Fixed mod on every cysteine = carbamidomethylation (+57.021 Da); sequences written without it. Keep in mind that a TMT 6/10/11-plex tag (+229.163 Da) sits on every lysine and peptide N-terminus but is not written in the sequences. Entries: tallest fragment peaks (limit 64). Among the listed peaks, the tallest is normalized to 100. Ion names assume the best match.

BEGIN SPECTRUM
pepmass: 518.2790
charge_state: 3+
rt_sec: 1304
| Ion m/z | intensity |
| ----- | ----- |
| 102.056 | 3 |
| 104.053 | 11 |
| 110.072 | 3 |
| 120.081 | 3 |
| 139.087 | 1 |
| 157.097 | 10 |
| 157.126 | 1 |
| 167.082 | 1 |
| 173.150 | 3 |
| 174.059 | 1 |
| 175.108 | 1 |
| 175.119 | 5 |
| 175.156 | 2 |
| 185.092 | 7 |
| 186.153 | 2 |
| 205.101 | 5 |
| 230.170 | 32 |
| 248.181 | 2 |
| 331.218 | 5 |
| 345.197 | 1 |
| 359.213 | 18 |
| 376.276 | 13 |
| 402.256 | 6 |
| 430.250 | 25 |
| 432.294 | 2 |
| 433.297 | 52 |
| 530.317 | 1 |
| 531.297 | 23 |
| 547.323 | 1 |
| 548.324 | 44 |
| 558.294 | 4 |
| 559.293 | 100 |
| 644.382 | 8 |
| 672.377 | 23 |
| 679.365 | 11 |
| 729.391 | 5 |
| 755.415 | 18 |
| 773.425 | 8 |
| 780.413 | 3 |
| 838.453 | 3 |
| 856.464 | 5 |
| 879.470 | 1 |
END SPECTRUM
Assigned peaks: 102.056 (Imm-E), 104.053 (Imm-M), 230.170 (intact tag), 331.218 (a1), 359.213 (b1), 376.276 (y1), 402.256 (a2), 430.250 (b2), 433.297 (y2), 530.317 (y3-H2O), 531.297 (a3), 548.324 (y3), 559.293 (b3), 644.382 (a4), 672.377 (b4), 679.365 (y4), 755.415 (b5-H2O), 773.425 (b5), 780.413 (y5), 856.464 (b6-H2O)
Assignment: EAEITTMDGK
How sure: 99%
Mods: only the fixed ones
Formula: C60[13C]8H115N13[15N]2O23S
Precursor error: -4.4 ppm
Share of listed intensity explained: 86%
Bonds covered: 9 of 9
Source protein: Fatty acid-binding protein 10-A, liver basic (fabp10a, Q9I8L5)
Protein positions: 68-77
Measured neutral mass: 1551.815 Da
Residues whose order the peaks leave open: none

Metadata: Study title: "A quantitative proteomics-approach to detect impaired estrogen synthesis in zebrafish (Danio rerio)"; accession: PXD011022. The sample was taken from Danio rerio. The sample: material: testis; time: 21 days exposure. The digest was prepared with trypsin. Tandem mass spectra were obtained on Q Exactive.